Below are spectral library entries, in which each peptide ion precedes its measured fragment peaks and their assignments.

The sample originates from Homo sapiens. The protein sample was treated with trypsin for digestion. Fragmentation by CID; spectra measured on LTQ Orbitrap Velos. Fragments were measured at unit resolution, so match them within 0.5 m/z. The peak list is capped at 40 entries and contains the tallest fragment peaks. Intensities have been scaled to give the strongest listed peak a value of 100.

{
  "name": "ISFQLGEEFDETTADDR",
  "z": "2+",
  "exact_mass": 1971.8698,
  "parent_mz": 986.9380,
  "mz": [345.28,476.21,544.49,577.17,589.45,644.38,649.52,678.27,679.34,740.56,773.24,774.37,807.30,808.43,813.73,878.61,886.82,887.85,904.61,916.68,922.33,923.28,936.99,954.96,955.78,960.10,1069.39,1070.39,1166.63,1167.58,1198.51,1199.56,1327.55,1328.49,1384.53,1385.49,1386.82,1497.74,1498.73,1530.87],
  "relInt": [15,40,10,35,20,15,10,22,12,12,14,15,35,15,30,16,19,19,19,10,43,36,11,27,21,13,34,34,16,11,52,16,24,25,100,59,19,38,43,15],
  "assignment": ["","y4 or b4","","y5","b5","","","y6","y6 13C","","","","y7","y7 13C","","","y15(2+)","","","","y8","","","","","","y9","","b10","b10 13C","y10","y10 13C","y11","y11 13C","y12","y12 13C","","y13 or b13","",""]
}
Probability correct: 0.99

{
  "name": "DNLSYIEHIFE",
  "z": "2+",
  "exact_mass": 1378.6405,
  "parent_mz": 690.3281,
  "mz": [230.14,295.04,413.19,520.60,545.37,546.31,558.39,575.32,576.24,577.24,591.54,594.41,598.37,602.87,608.18,667.52,671.29,673.43,674.45,675.47,681.16,682.61,706.33,773.07,787.56,788.80,818.49,849.50,890.57,942.96,950.71,951.87,972.27,1037.71,1038.79,1084.79,1085.64,1087.31,1232.81,1233.75],
  "relInt": [61,38,21,18,39,15,15,47,14,15,24,14,20,37,22,51,21,18,75,15,33,27,33,27,96,21,14,20,24,14,43,19,42,100,37,19,69,15,40,23],
  "assignment": ["b2","y2","b4-17","","y4","y4 13C","","b5-18","b5-18 13C","","","","","","","","","","y5","y5 13C","p-18(2+)","","b6","","y6","","b7-17","","","","y7","y7 13C","","y8","y8 13C","","b9","","b10","b10 13C"]
}
Probability correct: 0.99